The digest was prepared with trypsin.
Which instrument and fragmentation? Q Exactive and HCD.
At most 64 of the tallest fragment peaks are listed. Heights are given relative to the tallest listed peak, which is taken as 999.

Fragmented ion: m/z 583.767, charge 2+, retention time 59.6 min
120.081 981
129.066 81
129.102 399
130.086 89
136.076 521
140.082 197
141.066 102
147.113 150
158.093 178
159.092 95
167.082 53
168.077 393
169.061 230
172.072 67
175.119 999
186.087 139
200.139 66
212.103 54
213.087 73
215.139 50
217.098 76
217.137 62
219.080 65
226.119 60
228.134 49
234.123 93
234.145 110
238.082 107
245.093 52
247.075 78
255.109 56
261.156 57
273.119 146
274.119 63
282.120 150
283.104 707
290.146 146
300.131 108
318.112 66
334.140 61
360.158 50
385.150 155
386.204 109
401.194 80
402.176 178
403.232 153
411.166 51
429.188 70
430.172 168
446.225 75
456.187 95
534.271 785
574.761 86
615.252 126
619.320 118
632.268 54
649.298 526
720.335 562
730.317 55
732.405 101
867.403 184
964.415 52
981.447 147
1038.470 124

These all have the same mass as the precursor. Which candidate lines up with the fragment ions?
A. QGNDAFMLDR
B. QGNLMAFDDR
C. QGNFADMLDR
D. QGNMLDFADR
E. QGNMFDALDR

Chosen: C (QGNFADMLDR).

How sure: 99%
Peak identities:
175.119: y1
120.081: immonium F
534.271: y4
283.104: b3-NH3
720.335: y6
649.298: y5
168.077: b2-H2O
169.061: b2-NH3
867.403: y7
158.093: a2
430.172: b4-NH3
403.232: y3
282.120: b3-H2O
981.447: y8
273.119: y2-NH3
290.146: y2
186.087: b2
615.252: b6-H2O
1038.470: y9
386.204: y3-NH3
300.131: b3
574.761: precursor-H2O²⁺
247.075: int(DM)
429.188: b4-H2O
172.072: int(GN)
318.112: int(ADM)
219.080: int(DM-CO)
334.140: int(FAD)
632.268: y5-NH3
964.415: y8-NH3
360.158: int(DML)